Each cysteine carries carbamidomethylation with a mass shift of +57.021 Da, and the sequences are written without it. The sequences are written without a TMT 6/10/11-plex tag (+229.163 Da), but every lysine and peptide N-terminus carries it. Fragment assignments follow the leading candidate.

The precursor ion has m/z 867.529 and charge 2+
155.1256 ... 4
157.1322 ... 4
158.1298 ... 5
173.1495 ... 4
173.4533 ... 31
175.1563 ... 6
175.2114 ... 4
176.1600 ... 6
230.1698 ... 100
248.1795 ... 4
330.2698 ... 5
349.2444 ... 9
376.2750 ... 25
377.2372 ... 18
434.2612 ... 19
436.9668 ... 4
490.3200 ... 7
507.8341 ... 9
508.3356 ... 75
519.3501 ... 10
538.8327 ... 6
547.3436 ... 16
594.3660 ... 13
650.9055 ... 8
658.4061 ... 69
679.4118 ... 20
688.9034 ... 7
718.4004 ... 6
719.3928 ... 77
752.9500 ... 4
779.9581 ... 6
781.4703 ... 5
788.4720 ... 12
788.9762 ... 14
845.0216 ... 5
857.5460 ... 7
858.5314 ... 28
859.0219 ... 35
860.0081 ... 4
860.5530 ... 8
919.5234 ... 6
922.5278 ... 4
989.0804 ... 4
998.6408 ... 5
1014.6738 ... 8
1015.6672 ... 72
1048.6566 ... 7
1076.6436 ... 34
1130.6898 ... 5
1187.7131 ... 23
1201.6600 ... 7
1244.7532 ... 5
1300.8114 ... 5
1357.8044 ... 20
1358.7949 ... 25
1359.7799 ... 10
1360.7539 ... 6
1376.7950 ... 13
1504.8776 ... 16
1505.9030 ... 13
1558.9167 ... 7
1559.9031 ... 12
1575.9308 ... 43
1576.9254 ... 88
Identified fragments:
376.2750 y1 +K
490.3200 y2 +N
658.4061 y4 +PA
1015.6672 y5 +K
508.3356 y5^2
1130.6898 y6 +D
1187.7131 y7 +G
594.3660 y7^2
1300.8114 y8 +L
650.9055 y8^2
1357.8044 y9 +G
679.4118 y9^2
377.2372 b1 +F
434.2612 b2 +G
547.3436 b3 +L
719.3928 b5 +GD
1076.6436 b6 +K
538.8327 b6^2
1244.7532 b8 +PA
1358.7949 b9 +N
998.6408 y5-NH3
349.2444 a1
519.3501 a3
1048.6566 a6
858.5314 precursor-H2O^2
859.0219 precursor-NH3^2
230.1698 cleaved tag
Proposed peptide: FGLGDKPANK 0.99
Theoretical neutral mass: 1733.0444 Da
Matched intensity: 65%
Bonds covered: 8 of 9
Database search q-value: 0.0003

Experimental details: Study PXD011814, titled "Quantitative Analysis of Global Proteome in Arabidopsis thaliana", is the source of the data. The material is from Arabidopsis thaliana. Quantitative proteomics of Arabidopsis thaliana seedlings comparing the gr1 mutant with wild type. Samples were TMT 6-plex labelled, pooled and fractionated by high pH reverse-phase HPLC, so each run is one fraction of the mixed sample. Conditions of this sample: material: seedling. Enzymatic digestion was performed using trypsin. Instrument used: Q Exactive. Fragmentation used: HCD.